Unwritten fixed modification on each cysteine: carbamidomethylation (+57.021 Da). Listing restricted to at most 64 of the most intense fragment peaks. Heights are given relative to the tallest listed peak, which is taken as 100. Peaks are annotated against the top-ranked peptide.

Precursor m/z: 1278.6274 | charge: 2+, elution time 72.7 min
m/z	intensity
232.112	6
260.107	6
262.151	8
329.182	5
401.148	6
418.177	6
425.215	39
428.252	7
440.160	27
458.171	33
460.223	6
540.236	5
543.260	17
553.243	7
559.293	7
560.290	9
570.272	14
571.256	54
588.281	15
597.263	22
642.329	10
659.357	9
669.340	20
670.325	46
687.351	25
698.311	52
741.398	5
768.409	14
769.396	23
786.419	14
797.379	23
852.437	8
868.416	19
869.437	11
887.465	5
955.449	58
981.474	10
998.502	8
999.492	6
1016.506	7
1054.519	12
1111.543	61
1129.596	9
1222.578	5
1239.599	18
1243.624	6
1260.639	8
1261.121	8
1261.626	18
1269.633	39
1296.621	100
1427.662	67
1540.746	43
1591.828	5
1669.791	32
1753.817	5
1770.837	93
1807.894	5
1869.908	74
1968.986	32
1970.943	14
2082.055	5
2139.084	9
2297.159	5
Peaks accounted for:
262.151,y2+
425.215,y3+
540.236,y4+
597.263,y5+
698.311,y6+
797.379,y7+
868.416,y8+
955.449,y9+
1054.519,y10+
1111.543,y11+
1239.599,y12+
1296.621,y13+
1427.662,y14+
1540.746,y15+
1669.791,y16+
1770.837,y17+
1869.908,y18+
1968.986,y19+
2082.055,y20+
2139.084,y21+
2297.159,y23+
260.107,b2+
418.177,b4+
588.281,b6+
687.351,b7+
786.419,b8+
887.465,b9+
1016.506,b10+
1129.596,b11+
1260.639,b12+
1222.578,y12-NH3+
1753.817,y17-NH3+
401.148,b4-NH3+
458.171,b5-NH3+
570.272,b6-H2O+
571.256,b6-NH3+
669.340,b7-H2O+
670.325,b7-NH3+
768.409,b8-H2O+
769.396,b8-NH3+
998.502,b10-H2O+
999.492,b10-NH3+
232.112,a2+
560.290,a6+
659.357,a7+
1269.633,prec-H2O++
329.182,internal GTGL
Peptide call: QMGTGLVVTELMGQGVSAVTGDYSR (prob. 99%)
Mods: none
Formula: C107H178N30O38S2
Error: +1.7 ppm
Backbone bonds with an ion: 21 of 24
From protein: Metalloprotease PmbA (pmbA, A0A6L9JWN0)
Precursor neutral mass: 2555.240 Da
Residues the ladder does not order: Q1-M2, G3-T4, S24-R25

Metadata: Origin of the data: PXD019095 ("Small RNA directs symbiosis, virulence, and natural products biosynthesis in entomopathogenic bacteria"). The analysed material came from Photorhabdus laumondii. The proteins had been digested by trypsin. Mass spectrometer used: Q Exactive.